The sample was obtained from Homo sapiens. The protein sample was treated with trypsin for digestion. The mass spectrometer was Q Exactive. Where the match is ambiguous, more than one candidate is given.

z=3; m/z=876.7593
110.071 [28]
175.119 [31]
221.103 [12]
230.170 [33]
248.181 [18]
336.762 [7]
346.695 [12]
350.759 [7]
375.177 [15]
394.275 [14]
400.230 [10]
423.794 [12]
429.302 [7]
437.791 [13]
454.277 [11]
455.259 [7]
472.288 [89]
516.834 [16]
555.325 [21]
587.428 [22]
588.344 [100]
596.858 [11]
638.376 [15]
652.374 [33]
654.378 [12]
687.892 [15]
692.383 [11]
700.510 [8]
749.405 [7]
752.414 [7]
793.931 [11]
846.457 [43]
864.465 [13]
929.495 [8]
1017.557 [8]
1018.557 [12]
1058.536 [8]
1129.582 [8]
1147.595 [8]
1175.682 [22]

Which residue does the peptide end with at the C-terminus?
R (arginine).

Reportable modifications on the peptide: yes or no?
Yes; a TMT 6/10/11-plex tag on the N-terminus, a TMT 6/10/11-plex tag on K1, phosphorylation on T10 and phosphorylation on T14.

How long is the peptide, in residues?
18 amino acid residues.

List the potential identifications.
[TMT6plex]-K[TMT6plex]LSSWDQAET[Phospho]PGHT[Phospho]PSLR - 0.99

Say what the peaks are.
110.07  immonium H
175.12  y1
230.17  tag ion
346.70  y6-H3PO4^2
350.76  b2^2
394.28  b3^2
437.79  b4^2
454.28  y4-H2O
455.26  y4-NH3
472.29  y4
555.33  y5-H3PO4
587.43  b1
588.34  b6^2
652.37  b7^2
687.89  b8^2
692.38  y6-H3PO4
700.51  b2
749.41  y7-H3PO4
752.41  b9^2
793.93  b10-H3PO4^2
846.46  y8-H3PO4
1175.68  b6

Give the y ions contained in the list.
y1 and y4.